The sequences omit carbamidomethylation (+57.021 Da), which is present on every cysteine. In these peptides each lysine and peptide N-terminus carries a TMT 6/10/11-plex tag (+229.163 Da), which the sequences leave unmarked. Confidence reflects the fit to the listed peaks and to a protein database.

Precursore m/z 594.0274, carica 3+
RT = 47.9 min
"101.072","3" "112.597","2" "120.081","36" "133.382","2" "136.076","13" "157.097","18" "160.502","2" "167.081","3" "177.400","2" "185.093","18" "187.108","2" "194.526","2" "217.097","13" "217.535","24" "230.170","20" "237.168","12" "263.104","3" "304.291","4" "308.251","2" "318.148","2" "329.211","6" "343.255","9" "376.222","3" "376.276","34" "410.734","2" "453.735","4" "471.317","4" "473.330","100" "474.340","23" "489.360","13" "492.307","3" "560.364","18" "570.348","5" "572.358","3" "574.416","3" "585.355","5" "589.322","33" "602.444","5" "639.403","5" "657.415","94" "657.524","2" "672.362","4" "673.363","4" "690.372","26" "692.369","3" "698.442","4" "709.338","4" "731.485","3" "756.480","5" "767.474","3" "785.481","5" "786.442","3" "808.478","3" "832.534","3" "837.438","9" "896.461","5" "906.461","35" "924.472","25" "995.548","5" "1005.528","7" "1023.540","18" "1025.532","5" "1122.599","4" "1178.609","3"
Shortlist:
1. LQNLSYTEILK (very likely, 90%)
Modifications: only the fixed ones; Calculated mass: 1779.0548 Da; Precursor mass error: +3.1 ppm; Backbone bonds with an ion: 10 of 10; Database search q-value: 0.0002; Protein: Engulfment and cell motility 1 (Elmo1, G8CYZ7); Residues: 521-531; Organism: Rattus norvegicus; Precursor neutral mass: 1779.060 Da
Ion assignments: immonium Q (101.072), immonium Y (136.076), cleaved tag (230.170), b1 (343.255), y1 (376.276), b2 (471.317), y2 (489.360), b3 (585.355), y3 (602.444), b4 (698.442), y4 (731.485), b5 (785.481), y5 (832.534)

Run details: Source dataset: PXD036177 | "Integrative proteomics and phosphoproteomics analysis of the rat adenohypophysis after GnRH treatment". Organism: Rattus norvegicus. Conditions of this sample: material: adenohypophysis; multiplexed conditions: negative control and GnRH (gonadorelin) treated. Enzymatic digestion was performed using trypsin. Fragmentation was carried out by HCD, with Q Exactive HF as the instrument.